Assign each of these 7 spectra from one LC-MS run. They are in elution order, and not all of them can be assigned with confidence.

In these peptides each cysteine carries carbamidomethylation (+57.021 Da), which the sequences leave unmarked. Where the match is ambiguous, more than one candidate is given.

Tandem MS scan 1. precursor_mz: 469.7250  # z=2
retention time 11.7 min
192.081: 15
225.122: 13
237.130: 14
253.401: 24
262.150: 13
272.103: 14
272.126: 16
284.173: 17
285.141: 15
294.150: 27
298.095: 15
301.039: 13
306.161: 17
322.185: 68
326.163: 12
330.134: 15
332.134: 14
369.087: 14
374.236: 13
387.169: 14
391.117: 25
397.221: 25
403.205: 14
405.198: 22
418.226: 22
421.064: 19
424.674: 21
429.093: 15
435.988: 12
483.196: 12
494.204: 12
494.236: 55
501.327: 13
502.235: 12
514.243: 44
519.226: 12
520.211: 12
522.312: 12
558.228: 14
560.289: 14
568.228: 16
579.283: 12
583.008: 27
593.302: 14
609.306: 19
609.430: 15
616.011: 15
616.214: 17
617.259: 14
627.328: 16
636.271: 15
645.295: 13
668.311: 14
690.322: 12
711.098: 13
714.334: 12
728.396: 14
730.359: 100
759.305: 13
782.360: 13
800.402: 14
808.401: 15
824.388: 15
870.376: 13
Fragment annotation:
y2: 322.19
y4: 494.24
y5: 593.30
y6: 730.36
b5: 502.24
b6: 617.26
y7-H2O²⁺: 405.20
Leading candidate: (-17.03)-QPHVGDFR 70%; alternatively something unlisted 30%

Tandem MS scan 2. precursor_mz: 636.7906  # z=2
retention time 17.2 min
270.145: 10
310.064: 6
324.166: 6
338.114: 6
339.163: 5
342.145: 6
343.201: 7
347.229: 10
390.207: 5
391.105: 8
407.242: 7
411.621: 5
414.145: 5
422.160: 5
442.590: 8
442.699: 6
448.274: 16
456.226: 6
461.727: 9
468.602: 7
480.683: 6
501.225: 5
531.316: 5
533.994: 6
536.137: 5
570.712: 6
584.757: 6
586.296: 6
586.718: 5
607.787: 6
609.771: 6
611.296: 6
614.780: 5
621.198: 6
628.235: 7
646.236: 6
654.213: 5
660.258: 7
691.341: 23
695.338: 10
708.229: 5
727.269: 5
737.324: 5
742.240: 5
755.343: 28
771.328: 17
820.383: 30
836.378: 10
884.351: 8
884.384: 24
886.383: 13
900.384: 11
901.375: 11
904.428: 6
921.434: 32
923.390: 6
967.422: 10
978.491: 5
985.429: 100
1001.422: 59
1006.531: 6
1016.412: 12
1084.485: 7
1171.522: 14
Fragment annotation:
y3: 347.23
y4: 448.27
y6: 755.34
y7: 884.38
y7²⁺: 442.70
y8: 985.43
y9: 1084.49
y10: 1171.52
y5-CH4SO: 531.32
y6-CH4SO: 691.34
y6-H2O: 737.32
y7-CH4SO: 820.38
y8-CH4SO: 921.43
y8-H2O: 967.42
b3-H2O: 270.15
b6-H2O: 660.26
Leading candidate: TSVTECM(+15.99)TSIK 95%
Stretches of unproven order: C6-M7, S9-K11

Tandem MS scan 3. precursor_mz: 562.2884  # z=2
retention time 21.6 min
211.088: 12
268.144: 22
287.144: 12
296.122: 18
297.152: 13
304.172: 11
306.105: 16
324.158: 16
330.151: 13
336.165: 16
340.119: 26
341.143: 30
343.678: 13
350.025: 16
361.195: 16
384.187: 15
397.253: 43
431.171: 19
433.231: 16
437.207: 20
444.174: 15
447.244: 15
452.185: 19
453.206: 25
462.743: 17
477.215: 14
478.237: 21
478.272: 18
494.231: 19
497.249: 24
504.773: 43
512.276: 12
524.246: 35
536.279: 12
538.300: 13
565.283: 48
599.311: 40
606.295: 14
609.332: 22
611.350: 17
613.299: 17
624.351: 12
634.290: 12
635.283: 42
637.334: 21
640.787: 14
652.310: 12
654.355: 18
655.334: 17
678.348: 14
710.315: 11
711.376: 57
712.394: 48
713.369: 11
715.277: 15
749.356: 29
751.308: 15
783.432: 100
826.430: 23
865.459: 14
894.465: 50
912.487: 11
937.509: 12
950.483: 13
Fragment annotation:
y3: 397.25
y4: 512.28
y5: 599.31
y6: 712.39
y7: 783.43
y9²⁺: 504.77
b3: 341.14
y8-NH3: 894.47
y8-H2O²⁺: 447.24
internal PQA: 297.15
internal LSDH: 453.21
Leading candidate: DPQALSDHLK 95%
Stretches of unproven order: P2-Q3, H8-K10

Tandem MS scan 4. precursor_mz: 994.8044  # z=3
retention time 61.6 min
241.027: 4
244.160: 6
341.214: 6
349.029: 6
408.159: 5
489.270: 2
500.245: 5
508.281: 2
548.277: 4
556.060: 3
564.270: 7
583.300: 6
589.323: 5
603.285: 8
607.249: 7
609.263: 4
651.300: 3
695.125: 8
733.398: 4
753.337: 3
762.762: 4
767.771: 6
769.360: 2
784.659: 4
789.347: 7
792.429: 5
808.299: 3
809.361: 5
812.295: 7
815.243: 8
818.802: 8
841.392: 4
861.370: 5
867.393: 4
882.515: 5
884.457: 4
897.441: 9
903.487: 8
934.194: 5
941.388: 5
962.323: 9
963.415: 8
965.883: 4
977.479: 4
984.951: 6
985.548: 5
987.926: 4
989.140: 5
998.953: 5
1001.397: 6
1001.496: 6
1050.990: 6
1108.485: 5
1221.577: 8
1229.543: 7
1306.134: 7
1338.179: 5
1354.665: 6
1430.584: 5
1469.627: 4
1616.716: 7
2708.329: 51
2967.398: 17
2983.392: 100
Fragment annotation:
y3: 341.21
y19²⁺: 1050.99
y24²⁺: 1306.13
y25: 2708.33
y25²⁺: 1354.67
b7: 769.36
b18²⁺: 998.95
precursor-NH3³⁺: 989.14
Leading candidate: CNPGLNLIGQSTLHCSEDGTFKPDPPK 30%; alternatively something unlisted 70%

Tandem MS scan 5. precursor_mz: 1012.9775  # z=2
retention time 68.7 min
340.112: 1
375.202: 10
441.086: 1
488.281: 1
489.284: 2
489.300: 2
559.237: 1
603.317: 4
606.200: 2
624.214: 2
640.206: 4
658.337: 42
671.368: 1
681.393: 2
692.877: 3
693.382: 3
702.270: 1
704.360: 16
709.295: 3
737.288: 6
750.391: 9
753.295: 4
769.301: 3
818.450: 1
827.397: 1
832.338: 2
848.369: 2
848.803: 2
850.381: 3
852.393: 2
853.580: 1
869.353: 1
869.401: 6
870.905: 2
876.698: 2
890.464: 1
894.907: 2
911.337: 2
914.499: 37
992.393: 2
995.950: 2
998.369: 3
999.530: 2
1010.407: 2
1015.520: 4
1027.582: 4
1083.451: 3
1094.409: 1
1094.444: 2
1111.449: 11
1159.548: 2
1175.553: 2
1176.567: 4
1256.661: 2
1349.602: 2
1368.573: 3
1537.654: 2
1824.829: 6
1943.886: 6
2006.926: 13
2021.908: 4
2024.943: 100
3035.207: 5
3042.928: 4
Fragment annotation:
y3: 375.20
y4: 488.28
y5: 603.32
y6: 704.36
y8: 890.46
b13: 1537.65
Leading candidate: LHRMYTDMSVSTDLNNK 55%; alternatively something unlisted 45%

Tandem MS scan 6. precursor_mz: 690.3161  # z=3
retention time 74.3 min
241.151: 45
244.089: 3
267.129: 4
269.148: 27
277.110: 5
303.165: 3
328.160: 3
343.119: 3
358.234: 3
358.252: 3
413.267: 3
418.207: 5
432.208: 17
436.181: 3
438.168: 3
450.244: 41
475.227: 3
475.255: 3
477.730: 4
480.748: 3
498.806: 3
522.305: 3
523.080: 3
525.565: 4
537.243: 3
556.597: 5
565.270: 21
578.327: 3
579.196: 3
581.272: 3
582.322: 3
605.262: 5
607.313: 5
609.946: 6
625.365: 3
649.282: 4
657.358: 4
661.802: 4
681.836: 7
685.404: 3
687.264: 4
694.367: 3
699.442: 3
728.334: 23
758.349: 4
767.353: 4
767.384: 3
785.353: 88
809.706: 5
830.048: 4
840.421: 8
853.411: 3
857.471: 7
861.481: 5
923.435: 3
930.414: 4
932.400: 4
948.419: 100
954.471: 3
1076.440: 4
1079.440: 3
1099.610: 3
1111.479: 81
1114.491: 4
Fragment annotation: -
Leading candidate: unassigned

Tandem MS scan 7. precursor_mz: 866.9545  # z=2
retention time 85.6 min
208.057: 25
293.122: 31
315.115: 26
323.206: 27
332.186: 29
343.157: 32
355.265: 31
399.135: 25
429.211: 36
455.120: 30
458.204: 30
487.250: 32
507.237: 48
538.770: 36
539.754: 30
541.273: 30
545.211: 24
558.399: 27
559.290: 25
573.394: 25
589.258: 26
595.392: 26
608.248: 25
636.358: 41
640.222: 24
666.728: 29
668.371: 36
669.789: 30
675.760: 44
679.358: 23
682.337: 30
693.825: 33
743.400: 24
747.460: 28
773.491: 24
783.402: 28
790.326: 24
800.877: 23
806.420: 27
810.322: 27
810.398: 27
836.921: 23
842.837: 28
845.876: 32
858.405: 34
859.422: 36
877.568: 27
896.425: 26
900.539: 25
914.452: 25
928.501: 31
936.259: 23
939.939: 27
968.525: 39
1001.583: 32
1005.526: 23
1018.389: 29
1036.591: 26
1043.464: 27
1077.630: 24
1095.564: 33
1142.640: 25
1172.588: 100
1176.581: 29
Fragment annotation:
y8: 900.54
y9: 1001.58
b10-H2O: 1043.46
Leading candidate: MTVADDVTLDDLILAK 55%; alternatively something unlisted 45%

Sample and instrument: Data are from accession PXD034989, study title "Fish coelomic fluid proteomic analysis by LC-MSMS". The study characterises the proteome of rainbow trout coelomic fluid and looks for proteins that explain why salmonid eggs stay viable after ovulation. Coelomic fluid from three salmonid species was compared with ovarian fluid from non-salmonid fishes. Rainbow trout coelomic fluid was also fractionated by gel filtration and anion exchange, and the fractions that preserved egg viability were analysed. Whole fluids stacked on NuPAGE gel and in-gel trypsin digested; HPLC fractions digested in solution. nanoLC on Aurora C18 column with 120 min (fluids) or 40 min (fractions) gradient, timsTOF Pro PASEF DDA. The digesting enzyme was trypsin. Analysis was carried out on timsTOF Pro.